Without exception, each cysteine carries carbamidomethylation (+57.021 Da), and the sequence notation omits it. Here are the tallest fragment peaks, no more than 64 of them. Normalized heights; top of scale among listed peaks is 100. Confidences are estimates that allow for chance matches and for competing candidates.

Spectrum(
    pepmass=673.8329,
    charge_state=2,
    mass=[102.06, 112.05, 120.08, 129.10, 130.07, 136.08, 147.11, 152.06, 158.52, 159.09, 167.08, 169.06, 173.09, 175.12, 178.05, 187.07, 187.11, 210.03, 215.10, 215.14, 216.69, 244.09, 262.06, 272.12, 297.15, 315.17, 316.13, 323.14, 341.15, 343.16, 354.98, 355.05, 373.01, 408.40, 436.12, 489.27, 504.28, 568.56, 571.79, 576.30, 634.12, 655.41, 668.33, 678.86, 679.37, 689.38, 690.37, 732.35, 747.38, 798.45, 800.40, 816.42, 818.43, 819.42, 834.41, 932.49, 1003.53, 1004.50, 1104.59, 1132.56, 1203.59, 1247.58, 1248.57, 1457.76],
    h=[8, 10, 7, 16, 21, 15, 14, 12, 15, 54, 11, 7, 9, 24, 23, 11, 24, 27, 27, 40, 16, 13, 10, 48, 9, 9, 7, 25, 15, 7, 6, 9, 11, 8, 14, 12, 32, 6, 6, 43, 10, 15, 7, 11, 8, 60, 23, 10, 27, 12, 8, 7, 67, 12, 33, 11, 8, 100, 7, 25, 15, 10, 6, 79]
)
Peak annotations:
147.11,y1 +K
489.27,y4 +DNL
576.30,y5 +S
689.38,y6 +L
818.43,y7 +E
1004.50,y8 +W
1132.56,y10 +GA
1247.58,y11 +D
215.10,b2 +VD
272.12,b3 +G
343.16,b4 +A
129.10,y1-H2O
800.40,y7-H2O
187.11,a2
315.17,a4
244.09,DGA internal
102.06,imm. E
159.09,imm. W
Candidate peptides:
1. VDGAWELSDNLK 0.99
Error: -0.1 ppm
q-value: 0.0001
Source protein: Alpha-2-macroglobulin (yfhM, P76578)
Protein's organism: Escherichia coli
Precursor neutral mass: 1345.651 Da
Residues whose order the peaks leave open: D9-L11

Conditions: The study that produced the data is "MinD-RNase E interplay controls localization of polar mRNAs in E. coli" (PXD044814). The origin of the sample is Escherichia coli. The study asks which proteins localize E. coli mRNAs to the cell poles. Polar transcripts tagged with MS2 binding sites, or an untagged binding-site control, were expressed in a minicell-producing strain. Proteins bound to MS2-GFP were pulled down from purified minicells with anti-GFP and identified by LC-MS/MS. Sample details: strain: chi1488 (minicell-producing); material: minicells (cell poles); extract: anti-GFP pull-down of MS2-GFP-bound RNA, on-bead tryptic digest. For digestion, trypsin was used. MS used: Q Exactive Plus. The peak lists were processed by MaxQuant, which moves fragments of known charge to their 1+ m/z.